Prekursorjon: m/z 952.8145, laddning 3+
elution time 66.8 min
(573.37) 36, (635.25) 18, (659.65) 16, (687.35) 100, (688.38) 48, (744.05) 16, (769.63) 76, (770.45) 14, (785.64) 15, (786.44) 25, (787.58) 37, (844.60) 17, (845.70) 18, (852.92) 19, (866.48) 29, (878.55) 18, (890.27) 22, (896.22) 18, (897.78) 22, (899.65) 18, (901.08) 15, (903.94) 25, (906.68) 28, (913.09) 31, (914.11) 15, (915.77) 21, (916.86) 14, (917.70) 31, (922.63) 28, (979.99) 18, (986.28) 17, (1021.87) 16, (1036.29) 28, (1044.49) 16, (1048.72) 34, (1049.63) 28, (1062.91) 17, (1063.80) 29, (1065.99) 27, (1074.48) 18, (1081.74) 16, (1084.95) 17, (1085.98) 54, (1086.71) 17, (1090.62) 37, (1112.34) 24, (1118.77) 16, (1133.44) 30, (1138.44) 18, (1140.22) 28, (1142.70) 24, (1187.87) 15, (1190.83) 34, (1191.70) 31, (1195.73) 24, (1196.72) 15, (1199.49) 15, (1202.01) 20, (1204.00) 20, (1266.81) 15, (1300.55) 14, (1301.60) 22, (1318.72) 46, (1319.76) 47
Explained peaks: b13 isotope (1319.76), b13 (1318.72), y7 or b16^2 (787.58), y21^2 (1090.62), y5 (573.37), b11 (1190.83), b11 isotope (1191.70), y22^2 (1140.22), b22^2 (1142.70), b15^2 (744.05)
Best candidate: LTYSIVGSQIQGAPASSFVYVN[+0.9840]PEDGR
Confidence: 40%
Not ruled out: LTYSIVGSQIQGAPASSFVYVNPEDGR picked at isotope +1 25%; LTYSIVGSQIQ[+0.9840]GAPASSFVYVNPEDGR 15%; LTYSIVGSQ[+0.9840]IQGAPASSFVYVNPEDGR 5%

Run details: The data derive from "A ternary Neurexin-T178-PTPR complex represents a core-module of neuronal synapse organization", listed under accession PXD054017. The study's record names Mus musculus and Rattus norvegicus. Experimental condition: material: brain membrane fraction; treatment: affinity purification with anti-CAC1E; method: Orbitrap Elite, CID top10. Digestion protease: trypsin. Spectra were acquired by CID fragmentation. The fragment scans are low resolution (about ±0.5 m/z).